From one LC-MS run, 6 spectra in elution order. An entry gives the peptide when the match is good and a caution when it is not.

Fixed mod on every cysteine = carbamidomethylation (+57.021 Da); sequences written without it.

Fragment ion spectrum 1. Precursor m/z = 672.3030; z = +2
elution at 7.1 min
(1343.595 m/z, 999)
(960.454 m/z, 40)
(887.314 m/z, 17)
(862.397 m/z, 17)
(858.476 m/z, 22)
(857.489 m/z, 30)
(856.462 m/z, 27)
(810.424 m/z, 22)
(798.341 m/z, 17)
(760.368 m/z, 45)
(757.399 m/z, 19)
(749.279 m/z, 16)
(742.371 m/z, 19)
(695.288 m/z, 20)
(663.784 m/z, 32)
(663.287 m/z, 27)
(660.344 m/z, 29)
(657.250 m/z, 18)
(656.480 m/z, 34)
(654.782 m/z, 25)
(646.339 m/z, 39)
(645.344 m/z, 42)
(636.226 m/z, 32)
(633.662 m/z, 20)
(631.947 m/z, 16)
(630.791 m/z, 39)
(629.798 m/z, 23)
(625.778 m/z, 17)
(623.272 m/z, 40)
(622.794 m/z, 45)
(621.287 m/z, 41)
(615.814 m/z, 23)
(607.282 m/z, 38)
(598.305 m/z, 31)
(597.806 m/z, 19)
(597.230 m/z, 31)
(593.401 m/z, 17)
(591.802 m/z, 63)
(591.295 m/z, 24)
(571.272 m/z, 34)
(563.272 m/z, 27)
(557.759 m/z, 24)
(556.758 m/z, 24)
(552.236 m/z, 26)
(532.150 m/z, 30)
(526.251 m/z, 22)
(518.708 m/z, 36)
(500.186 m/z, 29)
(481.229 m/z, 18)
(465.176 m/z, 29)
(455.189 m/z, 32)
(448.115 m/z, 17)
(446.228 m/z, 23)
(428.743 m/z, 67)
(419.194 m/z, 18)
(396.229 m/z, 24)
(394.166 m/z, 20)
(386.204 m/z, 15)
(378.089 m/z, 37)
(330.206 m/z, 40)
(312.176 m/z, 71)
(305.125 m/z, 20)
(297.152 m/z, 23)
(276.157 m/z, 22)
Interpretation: TEDHTGLYDHR
Probability correct: 60%
Peak identities: 312.176: y(2) | 465.176: b(4)-H2O | 663.287: parent-H2O++ | 663.784: parent-NH3++ | 742.371: y(6)-H2O | 760.368: y(6) | 1343.595: parent

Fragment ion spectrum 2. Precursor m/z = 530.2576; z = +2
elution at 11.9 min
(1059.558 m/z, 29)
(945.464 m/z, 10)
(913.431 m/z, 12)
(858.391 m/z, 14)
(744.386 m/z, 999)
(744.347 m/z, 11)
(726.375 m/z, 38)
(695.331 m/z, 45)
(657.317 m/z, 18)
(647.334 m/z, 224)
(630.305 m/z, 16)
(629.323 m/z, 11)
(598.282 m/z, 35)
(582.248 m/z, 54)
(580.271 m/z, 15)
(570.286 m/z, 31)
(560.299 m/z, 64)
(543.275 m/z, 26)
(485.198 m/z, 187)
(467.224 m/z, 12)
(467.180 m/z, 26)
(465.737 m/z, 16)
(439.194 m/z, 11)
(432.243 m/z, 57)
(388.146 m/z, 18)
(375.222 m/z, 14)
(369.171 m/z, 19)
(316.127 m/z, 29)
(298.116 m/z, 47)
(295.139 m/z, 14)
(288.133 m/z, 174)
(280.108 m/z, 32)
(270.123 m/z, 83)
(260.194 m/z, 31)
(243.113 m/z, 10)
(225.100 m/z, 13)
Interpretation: EWPSQGDIK
Probability correct: 99%
Molecular formula: C47H70N12O16
From protein: Metal resistance protein YCF1 (YCF1, P39109)
Position in protein: 1265-1273
Peak identities: 260.194: y(2) | 288.133: a(2) | 298.116: b(2)-H2O | 316.127: b(2) | 375.222: y(3) | 388.146: SQGD internal | 432.243: y(4) | 465.737: y(8)++ | 485.198: PSQGD internal | 543.275: y(5)-NH3 | 560.299: y(5) | 598.282: PSQGDI internal | 629.323: y(6)-H2O | 630.305: y(6)-NH3 | 647.334: y(6) | 726.375: y(7)-H2O | 744.386: y(7) | 913.431: y(8)-NH3
Likely co-fragmented peptide: DSYIDYER [z=2] - 467.224: y(3) | 582.248: y(4) | 695.331: y(5) | 858.391: y(6)

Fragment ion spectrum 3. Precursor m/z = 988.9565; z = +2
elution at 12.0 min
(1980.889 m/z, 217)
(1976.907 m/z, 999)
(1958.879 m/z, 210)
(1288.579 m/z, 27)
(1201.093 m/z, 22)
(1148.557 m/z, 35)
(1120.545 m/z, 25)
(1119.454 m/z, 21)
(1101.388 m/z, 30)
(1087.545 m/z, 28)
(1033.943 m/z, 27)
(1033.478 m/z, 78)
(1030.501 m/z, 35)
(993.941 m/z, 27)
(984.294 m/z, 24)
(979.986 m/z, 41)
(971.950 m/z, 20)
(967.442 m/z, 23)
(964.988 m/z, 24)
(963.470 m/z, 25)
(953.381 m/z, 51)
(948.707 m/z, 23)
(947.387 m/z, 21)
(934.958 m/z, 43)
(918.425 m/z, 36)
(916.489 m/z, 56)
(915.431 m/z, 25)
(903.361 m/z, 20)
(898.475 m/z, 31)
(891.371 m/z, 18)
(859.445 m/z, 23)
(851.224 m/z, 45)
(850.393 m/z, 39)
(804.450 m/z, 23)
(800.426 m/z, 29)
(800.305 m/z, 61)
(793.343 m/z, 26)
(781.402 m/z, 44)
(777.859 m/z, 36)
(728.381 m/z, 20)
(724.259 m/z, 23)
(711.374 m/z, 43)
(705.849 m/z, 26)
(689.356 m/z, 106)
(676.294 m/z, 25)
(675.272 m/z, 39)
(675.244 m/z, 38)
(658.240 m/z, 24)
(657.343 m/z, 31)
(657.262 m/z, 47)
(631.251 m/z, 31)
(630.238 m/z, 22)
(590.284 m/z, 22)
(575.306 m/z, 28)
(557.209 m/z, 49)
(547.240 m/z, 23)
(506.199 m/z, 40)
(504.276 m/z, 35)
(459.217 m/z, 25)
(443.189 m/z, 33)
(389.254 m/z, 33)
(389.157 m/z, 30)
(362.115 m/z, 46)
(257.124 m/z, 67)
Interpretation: AANMDATTNGNGGINADTIR
Probability correct: 90%
Molecular formula: C77H129N27O32S
From protein: Protein ASI2 (ASI2, P53895)
Position in protein: 77-96
Peak identities: 257.124: b(3) | 389.254: y(3) | 504.276: y(4) | 557.209: b(6)-NH3 | 575.306: y(5) | 657.262: b(7)-H2O | 658.240: b(7)-NH3 | 675.272: b(7) | 689.356: y(6) | 898.475: y(9)-H2O | 916.489: y(9) | 947.387: b(10) | 1087.545: y(11) | 1976.907: parent

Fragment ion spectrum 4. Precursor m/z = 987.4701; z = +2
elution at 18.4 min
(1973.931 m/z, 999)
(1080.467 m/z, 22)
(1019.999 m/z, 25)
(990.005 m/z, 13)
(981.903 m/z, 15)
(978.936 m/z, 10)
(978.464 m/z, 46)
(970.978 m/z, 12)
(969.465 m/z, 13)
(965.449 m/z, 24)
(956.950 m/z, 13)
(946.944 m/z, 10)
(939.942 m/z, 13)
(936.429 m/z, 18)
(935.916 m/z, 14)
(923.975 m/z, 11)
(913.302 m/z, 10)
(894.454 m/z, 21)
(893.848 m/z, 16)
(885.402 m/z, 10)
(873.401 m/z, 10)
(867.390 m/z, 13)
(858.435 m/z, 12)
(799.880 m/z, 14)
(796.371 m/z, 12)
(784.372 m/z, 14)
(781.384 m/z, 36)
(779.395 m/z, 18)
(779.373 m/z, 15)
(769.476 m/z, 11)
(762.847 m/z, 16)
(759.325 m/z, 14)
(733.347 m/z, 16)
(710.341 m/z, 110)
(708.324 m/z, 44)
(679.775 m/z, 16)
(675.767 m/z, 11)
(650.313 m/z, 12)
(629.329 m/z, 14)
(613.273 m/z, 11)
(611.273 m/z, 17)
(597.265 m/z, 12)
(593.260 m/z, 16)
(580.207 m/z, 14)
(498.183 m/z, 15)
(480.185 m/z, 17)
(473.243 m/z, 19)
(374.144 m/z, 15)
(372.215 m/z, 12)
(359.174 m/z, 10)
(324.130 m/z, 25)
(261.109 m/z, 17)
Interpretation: AHDSSIVAIDWASPEYGR
Probability correct: 90%
Molecular formula: C87H128N24O29
From protein: Nucleoporin SEH1 (SEH1, P53011)
Position in protein: 53-70
Peak identities: 324.130: b(3) | 480.185: b(5)-H2O | 498.183: b(5) | 593.260: b(6)-H2O | 611.273: b(6) | 708.324: y(6) | 710.341: b(7) | 779.373: y(7) | 781.384: b(8) | 894.454: b(9) | 965.449: y(8) | 978.464: parent-H2O++ | 978.936: parent-NH3++ | 1080.467: y(9) | 1973.931: parent

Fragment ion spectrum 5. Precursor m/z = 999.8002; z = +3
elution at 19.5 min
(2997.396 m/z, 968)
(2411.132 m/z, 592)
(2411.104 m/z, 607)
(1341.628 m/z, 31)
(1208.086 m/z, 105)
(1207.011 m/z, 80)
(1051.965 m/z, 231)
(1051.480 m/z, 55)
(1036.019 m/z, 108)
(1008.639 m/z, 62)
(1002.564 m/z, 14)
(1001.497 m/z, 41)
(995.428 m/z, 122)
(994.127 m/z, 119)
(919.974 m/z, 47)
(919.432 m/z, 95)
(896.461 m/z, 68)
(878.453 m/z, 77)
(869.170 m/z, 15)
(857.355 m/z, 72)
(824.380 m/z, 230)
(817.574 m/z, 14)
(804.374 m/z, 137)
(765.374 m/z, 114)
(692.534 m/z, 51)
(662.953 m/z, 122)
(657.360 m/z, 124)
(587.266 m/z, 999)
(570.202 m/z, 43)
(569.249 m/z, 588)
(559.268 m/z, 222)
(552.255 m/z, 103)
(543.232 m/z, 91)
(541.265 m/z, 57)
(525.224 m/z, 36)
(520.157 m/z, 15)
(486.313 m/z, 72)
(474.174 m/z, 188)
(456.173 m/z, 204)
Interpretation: EDQTIPVIGFPTPDEEGNEPPTDDEKK
Probability correct: 60%
Peak identities: 456.173: b(4)-H2O | 474.174: b(4) | 559.268: a(5) | 569.249: b(5)-H2O | 587.266: b(5) | 765.374: b(7)-H2O | 878.453: b(8)-H2O | 896.461: b(8) | 994.127: parent-NH3+++ | 1051.480: y(19)++ | 2411.132: y(22) | 2997.396: parent

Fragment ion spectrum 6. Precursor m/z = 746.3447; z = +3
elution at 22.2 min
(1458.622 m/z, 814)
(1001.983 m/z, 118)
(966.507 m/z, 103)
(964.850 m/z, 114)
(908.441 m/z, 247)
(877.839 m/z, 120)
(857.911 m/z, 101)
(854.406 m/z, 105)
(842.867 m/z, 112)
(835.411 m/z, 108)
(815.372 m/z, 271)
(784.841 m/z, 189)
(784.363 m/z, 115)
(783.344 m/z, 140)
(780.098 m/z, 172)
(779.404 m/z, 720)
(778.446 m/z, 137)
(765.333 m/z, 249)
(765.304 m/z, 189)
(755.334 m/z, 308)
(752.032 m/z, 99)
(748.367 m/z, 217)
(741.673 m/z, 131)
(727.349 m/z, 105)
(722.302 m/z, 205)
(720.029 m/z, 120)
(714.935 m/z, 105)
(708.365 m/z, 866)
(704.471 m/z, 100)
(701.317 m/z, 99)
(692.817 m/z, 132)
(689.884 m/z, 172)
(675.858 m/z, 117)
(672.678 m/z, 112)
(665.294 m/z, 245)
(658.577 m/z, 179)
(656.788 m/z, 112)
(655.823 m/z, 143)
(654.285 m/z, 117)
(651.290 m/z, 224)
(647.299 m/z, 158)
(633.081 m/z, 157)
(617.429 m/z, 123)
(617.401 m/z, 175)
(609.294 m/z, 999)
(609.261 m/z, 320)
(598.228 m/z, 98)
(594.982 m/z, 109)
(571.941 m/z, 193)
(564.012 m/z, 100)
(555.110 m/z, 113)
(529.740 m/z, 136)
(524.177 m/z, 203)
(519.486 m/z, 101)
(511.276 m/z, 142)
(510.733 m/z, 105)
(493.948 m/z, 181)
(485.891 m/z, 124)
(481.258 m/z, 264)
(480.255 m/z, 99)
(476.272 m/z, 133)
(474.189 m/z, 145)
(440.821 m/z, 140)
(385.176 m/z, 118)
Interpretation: ENFNHLVSDCIEAVETFGR
Probability correct: 90%
Molecular formula: C96H145N27O33S
From protein: Phosphatidylinositol 4-kinase LSB6 (LSB6, P42951)
Position in protein: 144-162
Peak identities: 480.255: y(4) | 511.276: y(9)++ | 609.294: y(5) | 656.788: b(11)-NH3++ | 665.294: b(11)++ | 708.365: y(6) | 727.349: a(6) | 755.334: b(6) | 765.333: b(13)++ | 779.404: y(7) | 854.406: b(7) | 857.911: y(15)-H2O++ | 908.441: y(8) | 1458.622: b(12)

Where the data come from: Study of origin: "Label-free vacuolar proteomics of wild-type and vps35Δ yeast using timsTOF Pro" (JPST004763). This one is from Saccharomyces cerevisiae. Conditions of this sample: strain: BY4741; material: isolated vacuoles; genotype: vps35 deletion; time: stationary phase. The digesting enzyme was trypsin. Which instrument? timsTOF Pro.